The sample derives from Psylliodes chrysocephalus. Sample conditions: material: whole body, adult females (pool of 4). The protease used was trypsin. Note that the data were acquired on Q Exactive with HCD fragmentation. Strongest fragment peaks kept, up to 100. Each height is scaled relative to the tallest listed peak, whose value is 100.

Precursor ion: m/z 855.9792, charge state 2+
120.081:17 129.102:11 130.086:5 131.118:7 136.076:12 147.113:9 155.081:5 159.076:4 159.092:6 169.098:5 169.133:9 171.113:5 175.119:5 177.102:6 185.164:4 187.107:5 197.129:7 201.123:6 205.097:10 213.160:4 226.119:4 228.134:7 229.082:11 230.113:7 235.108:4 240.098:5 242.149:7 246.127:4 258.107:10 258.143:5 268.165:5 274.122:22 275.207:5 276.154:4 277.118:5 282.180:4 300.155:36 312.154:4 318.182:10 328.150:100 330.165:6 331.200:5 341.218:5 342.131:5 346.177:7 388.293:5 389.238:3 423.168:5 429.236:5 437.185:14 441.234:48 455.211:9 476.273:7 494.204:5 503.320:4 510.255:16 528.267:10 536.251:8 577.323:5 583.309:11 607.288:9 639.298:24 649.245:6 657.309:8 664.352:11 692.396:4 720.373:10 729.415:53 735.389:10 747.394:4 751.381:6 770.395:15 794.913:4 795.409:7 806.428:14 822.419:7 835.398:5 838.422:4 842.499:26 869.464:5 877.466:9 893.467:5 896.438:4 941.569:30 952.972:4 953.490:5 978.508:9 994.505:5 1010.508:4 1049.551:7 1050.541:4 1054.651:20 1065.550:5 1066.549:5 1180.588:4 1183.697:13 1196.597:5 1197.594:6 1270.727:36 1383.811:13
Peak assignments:
328.150  b_3
729.415  y_6
441.234  b_4
300.155  a_3
1270.727  y_11
941.569  y_8
842.499  y_7
639.298  b_6-H2O
1054.651  y_9
510.255  b_5-H2O
770.395  b_7
1183.697  y_10
1383.811  y_12
229.082  b_2
583.309  int(PEDLK)
129.102  y_1-H2O
528.267  b_5
147.113  y_1
455.211  int(LPED)
657.309  b_6
330.165  int(LSE)
201.123  int(LS)
275.207  y_2
429.236  int(VLSE)
388.293  y_3
342.131  int(PED)
869.464  b_8
130.086  y_1-NH3
503.320  y_4
213.160  int(VL)
185.164  int(VL-CO)
312.154  int(LSE-H2O)
Best hit: (ac)-ADVLSEIVLPEDLKK - very strong
Formula: C77H131N17O26
Theoretical neutral mass: 1709.9451 Da
Matched intensity: 55%
Backbone bonds with an ion: 12 of 14
Source protein: Mitochondrial fission 1 protein (PSYICH_LOCUS608, A0A9P0CC70)
Location: 2-16
Measured neutral mass: 1709.944 Da